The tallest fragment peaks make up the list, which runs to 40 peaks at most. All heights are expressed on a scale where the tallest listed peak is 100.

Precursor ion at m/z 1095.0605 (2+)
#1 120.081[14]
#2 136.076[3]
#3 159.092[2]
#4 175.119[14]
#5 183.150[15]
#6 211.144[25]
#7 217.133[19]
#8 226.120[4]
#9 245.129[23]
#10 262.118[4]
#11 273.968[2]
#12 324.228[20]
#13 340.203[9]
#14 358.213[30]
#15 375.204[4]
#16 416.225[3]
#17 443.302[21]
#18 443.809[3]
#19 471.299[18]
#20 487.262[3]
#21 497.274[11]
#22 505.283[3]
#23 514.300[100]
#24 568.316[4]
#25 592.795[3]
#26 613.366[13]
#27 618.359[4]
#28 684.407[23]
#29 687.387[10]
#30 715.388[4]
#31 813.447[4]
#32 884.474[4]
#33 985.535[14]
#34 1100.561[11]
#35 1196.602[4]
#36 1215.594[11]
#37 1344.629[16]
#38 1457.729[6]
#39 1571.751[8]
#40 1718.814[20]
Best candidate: FPLIFNLEDDTAEAVPLER (prob. 0.99)
Formula: C100H153N23O32
Mass error: +0.6 ppm
Protein match: Arylsulfatase G (ARSG, Q96EG1)
Residues: 452-470
Species: Homo sapiens
Observed mass: 2188.106 Da
Order not shown by the fragments: F1-P2, P16-E18
Peak labels: 120.081 imm. F; 175.119 y1; 183.150 int(PL-CO); 211.144 int(PL); 217.133 a2; 245.129 b2; 262.118 int(FN); 324.228 int(PLI); 340.203 b3-H2O; 358.213 b3; 375.204 int(IFN); 443.302 a4; 471.299 b4; 497.274 y4-NH3; 514.300 y4; 613.366 y5; 618.359 b5; 684.407 y6; 715.388 b6-NH3; 813.447 y7; 884.474 y8; 985.535 y9; 1100.561 y10; 1215.594 y11; 1344.629 y12; 1457.729 y13; 1571.751 y14; 1718.814 y15

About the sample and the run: In terms of species, the sample is from Homo sapiens. Enzyme: trypsin. Dissociation method: HCD.